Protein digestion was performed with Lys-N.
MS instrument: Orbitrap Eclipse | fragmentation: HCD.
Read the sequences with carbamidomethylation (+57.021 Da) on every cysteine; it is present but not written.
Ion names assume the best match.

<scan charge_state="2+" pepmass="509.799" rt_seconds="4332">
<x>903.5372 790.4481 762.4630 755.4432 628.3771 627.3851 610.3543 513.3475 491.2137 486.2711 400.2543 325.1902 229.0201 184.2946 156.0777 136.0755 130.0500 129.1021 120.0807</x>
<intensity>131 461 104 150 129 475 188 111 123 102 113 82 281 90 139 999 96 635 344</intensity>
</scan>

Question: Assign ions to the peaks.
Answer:
400.2543: b4
513.3475: b5
627.3851: b6
790.4481: b7
903.5372: b8
610.3543: b6-NH3
136.0755: imm Y

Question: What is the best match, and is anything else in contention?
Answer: KATVLNYLP, confident, 99%

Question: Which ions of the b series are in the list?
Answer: b4, b5, b6, b7 and b8.

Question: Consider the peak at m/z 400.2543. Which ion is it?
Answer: m/z: 400.2543 | Ion: b4 | Description: the first 4 residues (KATV), charge 1+

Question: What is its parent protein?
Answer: Pregnancy zone protein (PZP, P20742), residues 817 to 825 (other genes whose proteins hold it: 2).

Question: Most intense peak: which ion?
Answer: m/z 136.0755 is labelled imm Y, which refers to the immonium ion of tyrosine.